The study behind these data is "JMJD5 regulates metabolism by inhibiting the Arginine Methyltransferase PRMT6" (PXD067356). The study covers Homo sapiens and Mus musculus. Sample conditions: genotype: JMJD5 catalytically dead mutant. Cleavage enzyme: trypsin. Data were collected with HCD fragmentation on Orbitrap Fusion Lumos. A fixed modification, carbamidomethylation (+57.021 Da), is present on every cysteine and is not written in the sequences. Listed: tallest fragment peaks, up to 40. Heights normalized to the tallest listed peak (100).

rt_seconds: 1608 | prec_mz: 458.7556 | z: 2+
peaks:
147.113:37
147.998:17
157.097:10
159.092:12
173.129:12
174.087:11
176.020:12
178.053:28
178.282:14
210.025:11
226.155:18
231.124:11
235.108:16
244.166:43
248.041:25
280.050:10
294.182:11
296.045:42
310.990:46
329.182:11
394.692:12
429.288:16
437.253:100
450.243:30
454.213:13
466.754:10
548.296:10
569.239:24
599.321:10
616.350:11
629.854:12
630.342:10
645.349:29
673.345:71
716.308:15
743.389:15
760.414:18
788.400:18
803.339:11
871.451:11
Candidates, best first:
1) (carb)-LLRSCPK: fairly high
Elemental formula: C38H69N13O11S
Monoisotopic mass: 915.4960 Da
Precursor mass error: +0.7 ppm
Explained intensity: 32%
Taxon: Homo sapiens
Order not shown by the fragments: L2-C5
Marked peaks: {"b(5)": 673.345, "y(2)": 244.166, "y(1)": 147.113, "p-NH3^2": 450.243, "a(5)": 645.349, "y(2)-H2O": 226.155, "y(6)": 760.414, "y(6)-NH3": 743.389, "b(1)": 157.097}